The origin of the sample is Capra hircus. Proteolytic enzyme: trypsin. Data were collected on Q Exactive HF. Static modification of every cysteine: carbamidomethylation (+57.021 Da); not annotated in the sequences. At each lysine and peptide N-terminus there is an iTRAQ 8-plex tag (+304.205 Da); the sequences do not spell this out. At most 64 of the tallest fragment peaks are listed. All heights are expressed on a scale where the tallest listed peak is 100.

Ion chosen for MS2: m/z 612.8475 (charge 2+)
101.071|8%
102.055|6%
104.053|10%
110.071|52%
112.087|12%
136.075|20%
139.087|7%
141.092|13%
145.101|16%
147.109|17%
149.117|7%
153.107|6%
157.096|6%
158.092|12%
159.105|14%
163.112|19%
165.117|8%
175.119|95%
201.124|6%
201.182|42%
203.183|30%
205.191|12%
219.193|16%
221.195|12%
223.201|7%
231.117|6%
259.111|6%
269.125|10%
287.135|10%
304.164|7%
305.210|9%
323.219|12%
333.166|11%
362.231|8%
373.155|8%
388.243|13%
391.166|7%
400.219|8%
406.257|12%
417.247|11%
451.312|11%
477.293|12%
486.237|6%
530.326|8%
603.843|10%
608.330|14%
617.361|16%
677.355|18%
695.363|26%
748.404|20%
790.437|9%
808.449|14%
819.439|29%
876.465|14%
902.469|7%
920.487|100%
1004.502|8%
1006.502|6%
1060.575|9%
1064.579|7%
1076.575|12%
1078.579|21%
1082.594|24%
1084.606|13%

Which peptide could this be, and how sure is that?
TAMSLIER, firm, 99%

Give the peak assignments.
immonium E 102.055, immonium M 104.053, immonium R-NH3 112.087, y1-NH3 158.092, y1 175.119, y2-NH3 287.135, y2 304.164, tag ion 305.210, y3-NH3 400.219, b1 406.257, y3 417.247, b2 477.293, y4 530.326, precursor-H2O²⁺ 603.843, b3 608.330, y5 617.361, b4-H2O 677.355, b4 695.363, y6 748.404, b5-H2O 790.437, b5 808.449, y7 819.439

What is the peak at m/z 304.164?
At m/z 304.164: y2, corresponding to the last 2 residues (ER), charge 1+.

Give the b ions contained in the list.
b1, b2, b3, b4 and b5.

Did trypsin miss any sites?
Count: 0.

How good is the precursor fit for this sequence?
Against the calculated m/z of 612.8498, the error is -3.8 ppm.